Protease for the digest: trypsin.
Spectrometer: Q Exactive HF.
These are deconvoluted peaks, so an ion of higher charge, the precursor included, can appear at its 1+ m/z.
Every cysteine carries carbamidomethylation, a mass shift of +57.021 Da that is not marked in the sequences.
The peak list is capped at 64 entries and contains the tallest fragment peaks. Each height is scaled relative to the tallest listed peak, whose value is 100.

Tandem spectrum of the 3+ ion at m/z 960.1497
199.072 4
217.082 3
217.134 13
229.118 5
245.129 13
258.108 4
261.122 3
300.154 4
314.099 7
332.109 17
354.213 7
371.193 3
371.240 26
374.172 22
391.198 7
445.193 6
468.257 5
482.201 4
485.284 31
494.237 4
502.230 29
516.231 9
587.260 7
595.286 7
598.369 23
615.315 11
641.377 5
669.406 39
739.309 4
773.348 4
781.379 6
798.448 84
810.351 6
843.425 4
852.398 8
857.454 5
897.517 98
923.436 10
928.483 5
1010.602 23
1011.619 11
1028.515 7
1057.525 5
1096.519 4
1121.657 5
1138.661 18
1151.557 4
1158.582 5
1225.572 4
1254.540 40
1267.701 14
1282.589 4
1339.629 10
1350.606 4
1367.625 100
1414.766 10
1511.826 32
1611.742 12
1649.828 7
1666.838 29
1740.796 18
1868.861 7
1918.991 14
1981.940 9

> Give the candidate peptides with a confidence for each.
- DTDLAAWTHQDLPFEQLVEALNPVR (0.99)

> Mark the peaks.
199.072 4 b2-H2O
217.082 3 b2
217.134 13 int(PF-CO)
229.118 5 int(DL)
245.129 13 int(PF)
258.108 4 int(EQ)
261.122 3 n/a
300.154 4 int(DLA)
314.099 7 b3-H2O
332.109 17 b3
354.213 7 y3-NH3
371.193 3 int(EQL)
371.240 26 y3
374.172 22 int(PFE)
391.198 7 n/a
445.193 6 b4
468.257 5 y4-NH3
482.201 4 int(THQD)
485.284 31 y4
494.237 4 int(HQDL)
502.230 29 int(PFEQ)
516.231 9 b5
587.260 7 n/a
595.286 7 n/a
598.369 23 y5
615.315 11 int(PFEQL)
641.377 5 n/a
669.406 39 y6
739.309 4 n/a
773.348 4 b7
781.379 6 n/a
798.448 84 y7
810.351 6 n/a
843.425 4 n/a
852.398 8 n/a
857.454 5 n/a
897.517 98 y8
923.436 10 n/a
928.483 5 n/a
1010.602 23 y9
1011.619 11 n/a
1028.515 7 n/a
1057.525 5 n/a
1096.519 4 b19-H2O^2
1121.657 5 n/a
1138.661 18 y10
1151.557 4 n/a
1158.582 5 n/a
1225.572 4 n/a
1254.540 40 b11
1267.701 14 y11
1282.589 4 n/a
1339.629 10 a12
1350.606 4 b12-NH3
1367.625 100 b12
1414.766 10 y12
1511.826 32 y13
1611.742 12 b14
1649.828 7 n/a
1666.838 29 n/a
1740.796 18 b15
1868.861 7 b16
1918.991 14 n/a
1981.940 9 b17

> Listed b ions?
b2, b3, b4, b5, b7, b11, b12, b14, b15, b16 and b17.

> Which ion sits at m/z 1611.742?
m/z 1611.742 is assigned as b14, that is, the first 14 residues (DTDLAAWTHQDLPF), charge 1+.

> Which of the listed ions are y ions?
y3, y4, y5, y6, y7, y8, y9, y10, y11, y12 and y13.